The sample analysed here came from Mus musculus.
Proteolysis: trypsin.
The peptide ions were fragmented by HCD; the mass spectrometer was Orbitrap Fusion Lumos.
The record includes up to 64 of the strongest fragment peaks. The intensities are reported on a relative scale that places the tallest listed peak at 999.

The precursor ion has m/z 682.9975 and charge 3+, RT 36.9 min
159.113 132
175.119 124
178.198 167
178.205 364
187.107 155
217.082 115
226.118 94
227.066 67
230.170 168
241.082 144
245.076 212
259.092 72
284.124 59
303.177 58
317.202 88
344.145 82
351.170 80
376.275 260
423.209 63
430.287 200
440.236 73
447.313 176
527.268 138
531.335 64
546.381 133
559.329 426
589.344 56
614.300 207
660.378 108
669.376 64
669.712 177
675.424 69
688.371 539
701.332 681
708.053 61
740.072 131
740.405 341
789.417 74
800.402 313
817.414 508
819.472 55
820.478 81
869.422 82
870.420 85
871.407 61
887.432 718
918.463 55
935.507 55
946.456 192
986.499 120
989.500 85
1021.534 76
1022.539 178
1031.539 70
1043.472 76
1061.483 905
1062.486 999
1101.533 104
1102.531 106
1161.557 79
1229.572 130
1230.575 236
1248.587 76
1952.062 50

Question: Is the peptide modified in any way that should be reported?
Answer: Yes. Modification entry: a TMT 6/10/11-plex tag on the N-terminus.

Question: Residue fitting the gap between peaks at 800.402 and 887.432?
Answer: Peak-to-peak difference 87.030; matches serine (S), residue mass 87.032.

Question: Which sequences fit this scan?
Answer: [TMT6plex]-SIEEEEDVSVSSSHQR - confident, 99%

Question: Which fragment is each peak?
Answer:
175.119	y1
303.177	y2
440.236	y3
527.268	y4
614.300	y5
701.332	y6
351.170	y6^2+
800.402	y7
887.432	y8
986.499	y9
1101.533	y10
1230.575	y11
317.202	b1
430.287	b2
559.329	b3
688.371	b4
817.414	b5
946.456	b6
1061.483	b7
423.209	y3-NH3
869.422	y8-H2O
1043.472	b7-H2O
1229.572	b9-H2O
531.335	a3
660.378	a4
789.417	a5
918.463	a6
159.113	int(VS-CO)
187.107	int(VS)
217.082	int(ED-CO)
227.066	int(ED-H2O)
241.082	int(EE-H2O)
245.076	int(ED)
259.092	int(EE)
344.145	int(EDV)
230.170	cleaved tag
870.420	y8-H2O 13C
1062.486	b7 13C
1102.531	y10 13C

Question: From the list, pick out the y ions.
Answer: y1, y2, y3, y4, y5, y6, y7, y8, y9, y10 and y11.

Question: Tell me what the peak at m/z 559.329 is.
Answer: What appears at m/z 559.329 is b3, namely the first 3 residues (SIE), charge 1+.

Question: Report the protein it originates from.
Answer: Transport and Golgi organization protein 1 homolog (Mia3, Q8BI84), residues 395 to 410.

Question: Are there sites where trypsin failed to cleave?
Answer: None present.